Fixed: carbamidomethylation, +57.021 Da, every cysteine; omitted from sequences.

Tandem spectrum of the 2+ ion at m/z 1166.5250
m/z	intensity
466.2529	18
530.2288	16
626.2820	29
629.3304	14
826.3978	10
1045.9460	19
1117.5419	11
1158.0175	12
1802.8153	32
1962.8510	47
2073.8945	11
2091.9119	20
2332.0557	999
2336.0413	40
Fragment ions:
y4: 466.2529
y5: 626.2820
y7: 826.3978
y16: 1802.8153
y17: 1962.8510
y18++: 1045.9460
y18-NH3: 2073.8945
prec-NH3++: 1158.0175
prec: 2332.0557
Proposed sequence: IQQCPGTETAEYQSLCPHGR
Reliability: probable, 90%
PTMs: only the fixed ones
Elemental formula: C96H150N30O34S2
Monoisotopic mass: 2331.0372 Da
Intensity explained: 92%
From protein: Latent-transforming growth factor beta-binding protein 4 (LTBP4, Q8N2S1)
Organism: Homo sapiens
Precursor neutral mass: 2331.035 Da

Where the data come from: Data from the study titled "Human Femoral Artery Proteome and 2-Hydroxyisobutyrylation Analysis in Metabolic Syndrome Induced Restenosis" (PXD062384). Source organism: Homo sapiens. The study examines how metabolic syndrome relates to restenosis after stenting in peripheral arterial disease, profiling the proteome and lysine 2-hydroxyisobutyrylation (Khib) in human femoral artery tissue. Whole-proteome and Khib-modified peptide analyses were performed on restenotic vessels from patients with and without metabolic syndrome. The protein sample was treated with trypsin for digestion. Measured on timsTOF Pro. These are deconvoluted peaks, so an ion of higher charge, the precursor included, can appear at its 1+ m/z.